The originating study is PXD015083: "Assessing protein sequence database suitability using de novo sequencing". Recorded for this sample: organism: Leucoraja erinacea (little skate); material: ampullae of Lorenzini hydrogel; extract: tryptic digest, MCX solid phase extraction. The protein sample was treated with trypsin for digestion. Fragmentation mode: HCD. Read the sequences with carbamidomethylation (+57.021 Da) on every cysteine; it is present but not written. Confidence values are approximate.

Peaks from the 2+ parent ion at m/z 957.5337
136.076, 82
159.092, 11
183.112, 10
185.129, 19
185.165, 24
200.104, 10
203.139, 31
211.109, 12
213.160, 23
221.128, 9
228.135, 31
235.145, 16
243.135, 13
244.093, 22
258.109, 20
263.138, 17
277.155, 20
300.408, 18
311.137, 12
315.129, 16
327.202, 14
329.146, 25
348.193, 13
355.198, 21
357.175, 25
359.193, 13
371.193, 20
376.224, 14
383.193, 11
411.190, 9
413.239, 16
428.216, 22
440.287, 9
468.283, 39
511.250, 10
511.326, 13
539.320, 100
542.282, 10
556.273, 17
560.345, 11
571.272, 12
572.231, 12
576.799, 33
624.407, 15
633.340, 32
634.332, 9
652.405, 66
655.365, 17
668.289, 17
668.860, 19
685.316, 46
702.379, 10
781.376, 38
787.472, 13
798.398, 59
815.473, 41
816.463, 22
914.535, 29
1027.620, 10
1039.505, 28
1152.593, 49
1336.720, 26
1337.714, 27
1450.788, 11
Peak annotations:
203.139 → y2 +LA
228.135 → b2 +LN
357.175 → b3 +E
428.216 → b4 +A
556.273 → b5 +Q
685.316 → b6 +E
798.398 → b7 +I
1039.505 → b10 +PSG
1152.593 → b11 +L
1336.720 → b13 +LA
185.129 → y2-H2O
211.109 → b2-NH3
411.190 → b4-NH3
668.289 → b6-NH3
781.376 → b7-NH3
311.137 → internal EAQ-H2O
315.129 → internal NEA
329.146 → internal EAQ
348.193 → internal ALY
355.198 → internal IPSG
371.193 → internal QEI
376.224 → internal LYV
468.283 → internal PSGLL
539.320 → internal PSGLLA
136.076 → immonium Y
1337.714 → b13 iso1
Plausible peptides:
* LNEAQEIPSGLLALYVLA: 99%
Elemental formula: C88H144N20O27; Error: +1.0 ppm; Bond coverage: 10 of 17; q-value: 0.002; Cleavage: one end was not made by the enzyme; Residues the ladder does not order: L1-N2, P8-G10, L12-A13, L14-V16, L17-A18